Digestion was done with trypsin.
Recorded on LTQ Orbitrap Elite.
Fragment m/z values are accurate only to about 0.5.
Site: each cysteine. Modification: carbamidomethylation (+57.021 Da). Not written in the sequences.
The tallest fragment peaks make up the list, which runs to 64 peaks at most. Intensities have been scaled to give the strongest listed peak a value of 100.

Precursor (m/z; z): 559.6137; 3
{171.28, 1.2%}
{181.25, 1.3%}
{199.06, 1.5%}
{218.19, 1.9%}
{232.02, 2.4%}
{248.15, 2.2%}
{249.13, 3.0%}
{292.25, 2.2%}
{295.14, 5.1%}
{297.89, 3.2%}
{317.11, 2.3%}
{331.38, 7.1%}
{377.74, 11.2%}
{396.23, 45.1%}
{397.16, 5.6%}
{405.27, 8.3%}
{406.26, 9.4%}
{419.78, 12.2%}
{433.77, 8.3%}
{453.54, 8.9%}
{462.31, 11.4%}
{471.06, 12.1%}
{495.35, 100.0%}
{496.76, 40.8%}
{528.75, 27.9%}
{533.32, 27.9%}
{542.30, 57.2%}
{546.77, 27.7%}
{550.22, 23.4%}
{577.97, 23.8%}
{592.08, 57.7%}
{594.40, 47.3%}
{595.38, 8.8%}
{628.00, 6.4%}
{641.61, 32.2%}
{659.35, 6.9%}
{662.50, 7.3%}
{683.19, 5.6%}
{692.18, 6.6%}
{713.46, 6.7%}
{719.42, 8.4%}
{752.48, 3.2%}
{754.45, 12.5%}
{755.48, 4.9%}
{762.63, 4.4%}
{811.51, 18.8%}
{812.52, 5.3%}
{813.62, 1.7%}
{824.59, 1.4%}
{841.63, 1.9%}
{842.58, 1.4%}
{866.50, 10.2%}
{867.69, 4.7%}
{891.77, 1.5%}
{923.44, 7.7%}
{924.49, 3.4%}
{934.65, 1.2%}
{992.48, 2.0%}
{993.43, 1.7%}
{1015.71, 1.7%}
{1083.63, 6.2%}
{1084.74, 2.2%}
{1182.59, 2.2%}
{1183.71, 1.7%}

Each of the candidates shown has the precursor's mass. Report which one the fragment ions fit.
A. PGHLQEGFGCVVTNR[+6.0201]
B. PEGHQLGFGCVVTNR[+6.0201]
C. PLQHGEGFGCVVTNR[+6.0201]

The answer is A, PGHLQEGFGCVVTNR[+6.0201].

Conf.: confident, 99%
Peak identities:
| m/z | ion |
|---|---|
| 495.35 | y4 |
| 592.08 | b11(2+) |
| 542.30 | b10(2+) |
| 594.40 | y5 |
| 396.23 | y3 |
| 641.61 | b12(2+) |
| 533.32 | b5 |
| 811.51 | y7 |
| 754.45 | y6 |
| 462.31 | b9(2+) |
| 377.74 | y6(2+) |
| 866.50 | b8 |
| 406.26 | y7(2+) |
| 453.54 | b9-H2O(2+) |
| 595.38 | y5 isotope |
| 719.42 | b7 |
| 405.27 | b4 |
| 433.77 | b8(2+) |
| 923.44 | b9 |
| 662.50 | b6 |
| 628.00 | y11-H2O(2+) |
| 1083.63 | b10 |
| 397.16 | y3 isotope |
| 812.52 | y7 isotope |
| 295.14 | y2 |
| 755.48 | y6 isotope |
| 867.69 | b8 isotope |
| 924.49 | b9 isotope |
| 297.89 | y5(2+) |
| 1084.74 | b10 isotope |
| 1182.59 | b11 |
| 292.25 | b3 |
| 248.15 | y4(2+) |
| 1183.71 | b11 isotope |